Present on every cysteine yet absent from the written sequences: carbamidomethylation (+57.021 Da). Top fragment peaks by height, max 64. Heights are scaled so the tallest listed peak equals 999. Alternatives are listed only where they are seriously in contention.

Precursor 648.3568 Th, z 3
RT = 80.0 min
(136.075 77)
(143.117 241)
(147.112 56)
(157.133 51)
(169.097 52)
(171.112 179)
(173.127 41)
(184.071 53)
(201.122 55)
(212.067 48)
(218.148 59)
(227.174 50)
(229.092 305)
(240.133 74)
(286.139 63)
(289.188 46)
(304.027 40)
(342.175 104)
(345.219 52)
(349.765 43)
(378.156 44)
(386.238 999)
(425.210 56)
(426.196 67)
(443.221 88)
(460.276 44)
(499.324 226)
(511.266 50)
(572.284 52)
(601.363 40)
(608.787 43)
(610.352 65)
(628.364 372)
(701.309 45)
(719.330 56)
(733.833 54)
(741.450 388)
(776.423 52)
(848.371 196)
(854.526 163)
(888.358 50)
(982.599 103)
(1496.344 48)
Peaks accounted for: 147.112 is y1 +K | 218.148 is y2 +A | 289.188 is y3 +A | 386.238 is y4 +P | 499.324 is y5 +I | 628.364 is y6 +E | 741.450 is y7 +L | 854.526 is y8 +L | 982.599 is y10 +GA | 229.092 is b2 +NN | 342.175 is b3 +I | 443.221 is b4 +T | 719.330 is b6 +FE | 848.371 is b7 +E | 201.122 is y2-NH3 | 610.352 is y6-H2O | 212.067 is b2-NH3 | 425.210 is b4-H2O | 426.196 is b4-NH3 | 572.284 is b5-H2O | 143.117 is internal LG-CO | 169.097 is internal PA | 171.112 is internal LG | 227.174 is internal LL | 240.133 is internal PAA
Suggested sequence: NNITFEELGALLEIPAAK - almost certain, 99%
Elemental formula: C88H143N21O28
Theoretical neutral mass: 1942.0411 Da
Bonds covered: 14 of 17
Source protein: COP9 signalosome complex subunit 4 (COPS4, Q9BT78)
Taxon: Homo sapiens
Precursor neutral mass: 1942.049 Da
Order not fixed by the main ion series: F5-E6, G9-A10

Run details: The analysed material came from Homo sapiens. Recorded for this sample: strain: HCA2-hTert; material: primary fibroblasts; genotype: wild type; treatment: heavy SILAC labeling (13C6 Arg, 13C6 Lys); time: 4 days of labeling; medium: SILAC MEM with 15% dialyzed FBS; setting: confluent quiescent culture; fraction: 6. The experiment used HCD for fragmentation.